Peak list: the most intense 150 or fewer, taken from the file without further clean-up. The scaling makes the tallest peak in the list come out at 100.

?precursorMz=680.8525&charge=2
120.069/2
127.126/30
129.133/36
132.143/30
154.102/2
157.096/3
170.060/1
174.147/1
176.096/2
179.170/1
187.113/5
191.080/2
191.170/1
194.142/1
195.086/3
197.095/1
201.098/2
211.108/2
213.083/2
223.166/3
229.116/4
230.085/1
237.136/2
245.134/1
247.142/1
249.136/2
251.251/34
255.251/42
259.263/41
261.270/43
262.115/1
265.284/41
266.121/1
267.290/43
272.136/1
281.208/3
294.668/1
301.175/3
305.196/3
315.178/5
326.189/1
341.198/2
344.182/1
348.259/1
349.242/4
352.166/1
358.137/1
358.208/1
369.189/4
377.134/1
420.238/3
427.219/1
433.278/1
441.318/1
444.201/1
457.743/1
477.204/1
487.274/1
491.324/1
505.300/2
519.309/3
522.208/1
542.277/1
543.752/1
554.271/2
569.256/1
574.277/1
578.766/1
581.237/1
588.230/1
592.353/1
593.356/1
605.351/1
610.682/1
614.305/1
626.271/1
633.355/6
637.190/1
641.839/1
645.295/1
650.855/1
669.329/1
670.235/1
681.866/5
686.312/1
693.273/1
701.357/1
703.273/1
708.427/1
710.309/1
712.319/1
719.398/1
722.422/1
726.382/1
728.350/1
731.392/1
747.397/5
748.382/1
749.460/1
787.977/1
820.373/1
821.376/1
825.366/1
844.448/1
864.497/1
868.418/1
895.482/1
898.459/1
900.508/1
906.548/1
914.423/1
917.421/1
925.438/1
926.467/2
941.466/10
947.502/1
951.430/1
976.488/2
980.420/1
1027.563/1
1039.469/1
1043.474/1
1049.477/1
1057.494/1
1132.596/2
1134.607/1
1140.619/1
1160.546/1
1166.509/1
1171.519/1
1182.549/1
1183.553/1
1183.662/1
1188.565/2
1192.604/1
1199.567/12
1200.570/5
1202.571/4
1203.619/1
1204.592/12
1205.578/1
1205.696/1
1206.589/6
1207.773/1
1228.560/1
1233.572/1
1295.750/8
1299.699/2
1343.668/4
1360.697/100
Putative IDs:
  (+304.21)-DVNNPMPNR [90%]
Mods: a TMTpro tag on the N-terminus | Formula: C50[13C]7H94N16[15N]2O18S | Calculated monoisotopic mass: 1359.6890 Da | Precursor error: +1.1 ppm | Matched intensity: 35% | Protein: Polypeptide N-acetylgalactosaminyltransferase (Galnt7, A0A8C2LPC3) | Position in protein: 46-54 | Species: Cricetulus griseus | Residues whose order the peaks leave open: M6-R9
Ions assigned: 127.126: tag reporter, 129.133: tag reporter, 132.143: tag reporter, 272.136: y2-NH3, 369.189: y3-NH3, 420.238: b1, 491.324: a2, 519.309: b2, 605.351: a3, 614.305: y5, 633.355: b3, 719.398: a4, 728.350: y6, 747.397: b4, 825.366: y7-NH3, 844.448: b5, 941.466: y8, 1360.697: p

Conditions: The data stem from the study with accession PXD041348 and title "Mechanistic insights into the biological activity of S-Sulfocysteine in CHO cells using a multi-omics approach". The sample under study is from Cricetulus griseus. Conditions of this sample: run type: fraction series; strain: CHO-K1 GS; material: cells; extract: tryptic peptides, high pH reversed-phase fraction; fraction: fraction 2. Proteolysis was carried out with trypsin. Analysis was carried out on timsTOF Pro.